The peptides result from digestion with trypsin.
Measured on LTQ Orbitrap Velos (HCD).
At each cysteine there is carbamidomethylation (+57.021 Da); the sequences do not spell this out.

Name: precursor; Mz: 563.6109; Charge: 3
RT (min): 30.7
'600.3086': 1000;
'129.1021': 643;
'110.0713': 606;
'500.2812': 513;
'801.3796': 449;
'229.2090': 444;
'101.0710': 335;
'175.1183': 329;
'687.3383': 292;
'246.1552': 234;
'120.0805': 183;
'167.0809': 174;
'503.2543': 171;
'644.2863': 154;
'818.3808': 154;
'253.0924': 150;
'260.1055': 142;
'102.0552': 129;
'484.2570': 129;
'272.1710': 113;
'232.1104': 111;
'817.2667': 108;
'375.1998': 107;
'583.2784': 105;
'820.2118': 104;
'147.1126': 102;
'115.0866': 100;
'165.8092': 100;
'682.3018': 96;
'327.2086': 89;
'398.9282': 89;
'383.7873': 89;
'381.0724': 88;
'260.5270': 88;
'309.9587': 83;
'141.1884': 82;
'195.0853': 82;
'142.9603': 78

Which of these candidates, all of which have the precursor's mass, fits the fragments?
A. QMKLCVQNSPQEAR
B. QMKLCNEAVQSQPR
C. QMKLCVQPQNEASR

Best fit: A
Matching the b and y ions to the spectrum gives 8 for A, 3 for B and 3 for C.

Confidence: very high
Peak assignments: y(5) (600.31), y(7) (801.38), a(1) (101.07), y(1) (175.12), y(6) (687.34), y(2) (246.16), y(4) (503.25), b(5)-NH3 (644.29), b(2) (260.11), imm E (102.06), b(4)-NH3 (484.26), a(2) (232.11), y(3) (375.20), y(5)-NH3 (583.28)